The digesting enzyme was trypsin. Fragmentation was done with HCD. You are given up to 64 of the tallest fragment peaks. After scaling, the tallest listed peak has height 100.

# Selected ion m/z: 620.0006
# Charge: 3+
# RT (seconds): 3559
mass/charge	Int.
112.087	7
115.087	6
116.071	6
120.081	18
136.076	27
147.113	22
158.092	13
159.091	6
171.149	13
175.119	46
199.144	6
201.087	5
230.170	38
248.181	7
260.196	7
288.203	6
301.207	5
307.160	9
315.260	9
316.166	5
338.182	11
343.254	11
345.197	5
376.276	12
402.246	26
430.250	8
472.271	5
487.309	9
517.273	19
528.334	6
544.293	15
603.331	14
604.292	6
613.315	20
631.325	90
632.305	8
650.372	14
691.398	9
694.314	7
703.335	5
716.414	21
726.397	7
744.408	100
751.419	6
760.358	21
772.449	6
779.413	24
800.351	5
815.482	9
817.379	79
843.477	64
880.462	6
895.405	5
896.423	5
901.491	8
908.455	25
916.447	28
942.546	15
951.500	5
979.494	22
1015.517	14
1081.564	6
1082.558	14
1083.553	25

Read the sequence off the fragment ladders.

Charge 3+ and m/z 620.0006 put the neutral mass of the precursor at 1856.980 Da.

y series from the C-terminal end, starting value H2O + H+ (19.018):
y1 175.119: +156.101 = R
y2 288.203: +113.084 = L/I
y3 402.246: +114.043 = N
y4 517.273: +115.027 = D
y5 632.305: +115.032 = D
y6 703.335: +71.030 = A
y7 760.358: +57.023 = G
y8 817.379: +57.021 = G
y9 916.447: +99.068 = V
y10 1015.517: +99.070 = V
From: last y ion; to: whole peptide (MH+); difference: 842.47 = a gap (residues unknown)

b series, read from the N-terminus, beginning at a proton (1.007):
b1 301.207: +300.200 = A with the terminal +229.16
b2 430.250: +129.043 = E
b3 544.293: +114.043 = N
b4 631.325: +87.032 = S
b5 744.408: +113.083 = L/I
b6 843.477: +99.069 = V
b7 942.546: +99.069 = V

So the match is (tmt)-AENSLVVVGGADDNLR, and its mass works out to 1856.979 Da. Note that the steps do not separate L from I.

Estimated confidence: firm, 99%
Fragment annotation:
744.408 b5
631.325 b4
817.379 y8
843.477 b6
175.119 y1
230.170 tag ion
916.447 y9
402.246 y3
760.358 y7
716.414 a5
613.315 b4-H2O
517.273 y4
544.293 b3
942.546 b7
1015.517 y10
603.331 a4
171.149 internal VV-CO
158.092 y1-NH3
815.482 a6
632.305 y5
430.250 b2
726.397 b5-H2O
112.087 immonium R-NH3
199.144 internal VV
288.203 y2
703.335 y6
800.351 y8-NH3
301.207 b1